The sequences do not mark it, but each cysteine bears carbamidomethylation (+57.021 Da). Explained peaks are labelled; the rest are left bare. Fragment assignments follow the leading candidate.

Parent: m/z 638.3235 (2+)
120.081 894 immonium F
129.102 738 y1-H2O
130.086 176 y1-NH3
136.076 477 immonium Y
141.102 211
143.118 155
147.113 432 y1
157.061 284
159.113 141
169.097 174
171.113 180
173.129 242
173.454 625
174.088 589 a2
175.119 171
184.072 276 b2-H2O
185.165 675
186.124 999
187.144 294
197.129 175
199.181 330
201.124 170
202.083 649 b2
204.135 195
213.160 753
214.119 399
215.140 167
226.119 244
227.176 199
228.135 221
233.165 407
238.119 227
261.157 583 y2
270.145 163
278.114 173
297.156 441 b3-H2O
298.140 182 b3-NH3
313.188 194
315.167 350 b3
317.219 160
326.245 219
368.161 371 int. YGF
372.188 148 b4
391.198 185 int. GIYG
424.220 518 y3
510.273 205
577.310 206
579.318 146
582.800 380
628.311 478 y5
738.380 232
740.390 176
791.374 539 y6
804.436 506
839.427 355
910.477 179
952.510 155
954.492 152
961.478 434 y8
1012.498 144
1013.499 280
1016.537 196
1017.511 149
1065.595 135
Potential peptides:
1. NSIGIYGFYNK (confidence 0.99)
Modified residues: none
Formula: C60H86N14O17
Error: +2.3 ppm
Explained intensity: 41%
Cleavages seen: 8 of 10
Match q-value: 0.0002
From protein: Outer membrane autotransporter barrel domain protein (HMPREF0397_0489, D5RBA4)
Residues: 2504-2514
Measured neutral mass: 1274.632 Da

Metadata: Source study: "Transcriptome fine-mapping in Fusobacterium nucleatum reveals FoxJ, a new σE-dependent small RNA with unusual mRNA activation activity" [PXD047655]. The analysed material came from Fusobacterium nucleatum subsp. nucleatum ATCC 23726. Sample details: strain: ATCC 23726; material: cells; genome: NZ_CP028109.1. Cleavage enzyme: trypsin. Acquisition: HCD on Orbitrap Fusion.